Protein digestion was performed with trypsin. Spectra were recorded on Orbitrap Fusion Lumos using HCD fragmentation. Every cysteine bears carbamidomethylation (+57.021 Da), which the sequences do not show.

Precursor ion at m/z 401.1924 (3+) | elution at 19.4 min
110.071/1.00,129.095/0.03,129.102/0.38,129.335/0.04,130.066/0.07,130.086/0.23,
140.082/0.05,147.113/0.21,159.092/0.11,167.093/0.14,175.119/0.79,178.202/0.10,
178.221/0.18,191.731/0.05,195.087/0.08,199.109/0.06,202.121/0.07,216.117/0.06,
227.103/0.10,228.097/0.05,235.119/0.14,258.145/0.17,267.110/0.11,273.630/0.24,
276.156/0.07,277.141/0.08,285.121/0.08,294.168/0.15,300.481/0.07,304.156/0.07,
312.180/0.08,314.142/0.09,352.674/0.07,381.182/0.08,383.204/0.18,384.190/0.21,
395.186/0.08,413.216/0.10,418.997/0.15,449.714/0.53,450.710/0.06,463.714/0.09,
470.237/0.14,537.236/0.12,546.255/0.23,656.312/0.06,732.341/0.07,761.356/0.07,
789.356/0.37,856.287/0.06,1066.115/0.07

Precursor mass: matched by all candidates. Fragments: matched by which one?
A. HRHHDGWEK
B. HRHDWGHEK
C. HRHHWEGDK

B.

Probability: 0.99
Peak annotations:
- y1, 147.113
- y2, 276.156
- y3, 413.216
- y4, 470.237
- y5, 656.312
- b2, 294.168
- b3^2+, 216.117
- b4, 546.255
- b4^2+, 273.630
- b5, 732.341
- b6, 789.356
- b6^2+, 395.186
- b7^2+, 463.714
- y1-18, 129.102
- y1-17, 130.086
- y2-18, 258.145
- y2-17^2+, 130.066
- b2-17, 277.141
- a6, 761.356
- internal-GH-28, 167.093
- internal-GH, 195.087
- internal-HE, 267.110
- immonium H, 110.071
- immonium W, 159.092